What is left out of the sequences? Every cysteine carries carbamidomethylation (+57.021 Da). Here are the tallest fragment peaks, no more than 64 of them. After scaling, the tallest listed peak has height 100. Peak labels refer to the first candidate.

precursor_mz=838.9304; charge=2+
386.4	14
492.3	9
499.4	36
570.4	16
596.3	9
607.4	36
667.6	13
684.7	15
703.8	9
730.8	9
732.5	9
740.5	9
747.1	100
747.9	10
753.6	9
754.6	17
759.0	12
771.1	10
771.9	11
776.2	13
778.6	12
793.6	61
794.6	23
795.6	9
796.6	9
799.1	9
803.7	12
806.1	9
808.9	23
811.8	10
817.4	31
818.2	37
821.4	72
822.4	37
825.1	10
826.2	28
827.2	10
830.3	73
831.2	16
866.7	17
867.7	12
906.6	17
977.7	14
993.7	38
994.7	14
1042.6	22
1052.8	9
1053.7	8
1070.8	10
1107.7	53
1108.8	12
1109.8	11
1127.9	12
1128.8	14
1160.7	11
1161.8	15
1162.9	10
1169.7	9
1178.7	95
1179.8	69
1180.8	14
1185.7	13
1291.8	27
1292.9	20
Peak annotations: 386.4 -> b4, 492.3 -> y4, 499.4 -> b5, 570.4 -> b6, 607.4 -> y5, 667.6 -> b7-17, 684.7 -> b7, 753.6 -> b8-18, 754.6 -> b8-17, 793.6 -> y6, 794.6 -> y6 isotope, 830.3 -> precursor-18^2, 866.7 -> b9-18, 867.7 -> b9-18 isotope, 906.6 -> y7, 993.7 -> y8, 994.7 -> y8 isotope, 1052.8 -> b10-18, 1070.8 -> b10, 1107.7 -> y9, 1108.8 -> y9 isotope, 1160.7 -> y10-18, 1178.7 -> y10, 1179.8 -> y10 isotope, 1185.7 -> b11, 1291.8 -> y11, 1292.9 -> y11 isotope
Matches:
* SGQLIANSIWDSVMR (0.90)
Modified residues: none | Formula: C72H117N21O23S | Monoisotopic mass: 1675.8352 Da | Mass error: +6.6 ppm | Taxon: Homo sapiens | Precursor neutral mass: 1675.846 Da | Residues whose order the peaks leave open: S1-L4, S12-R15

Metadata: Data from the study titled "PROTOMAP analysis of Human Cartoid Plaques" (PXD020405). Sample: Homo sapiens. Conditions of this sample: material: carotid atherosclerotic plaque tissue; clinical group: carotid atherosclerosis; method: SDS-PAGE in-gel tryptic digest, label-free LC-MS/MS; fraction: gel band 2. The protein sample was treated with trypsin for digestion. MS2 fragmentation method: CID. Fragment m/z values are accurate only to about 0.5.